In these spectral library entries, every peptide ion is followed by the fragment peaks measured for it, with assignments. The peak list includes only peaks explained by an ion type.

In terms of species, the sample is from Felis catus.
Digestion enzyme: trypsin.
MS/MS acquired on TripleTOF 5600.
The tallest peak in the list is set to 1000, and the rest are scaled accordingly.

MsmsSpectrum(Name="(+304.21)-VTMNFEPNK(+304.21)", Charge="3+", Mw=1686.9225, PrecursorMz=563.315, masses=[104.05, 212.10, 246.09, 305.21, 376.28, 404.28, 451.32, 487.31, 505.33, 548.33, 565.35, 636.37, 662.42, 750.41, 897.49], heights=[97, 90, 82, 331, 150, 1000, 478, 355, 506, 84, 372, 249, 734, 753, 150], label=["Imm-M", "PN internal", "MN internal", "tag ion", "a1", "b1", "y1", "b2-18", "b2", "y2-17", "y2", "b3", "y3", "b4", "b5"])
Conf.: 99%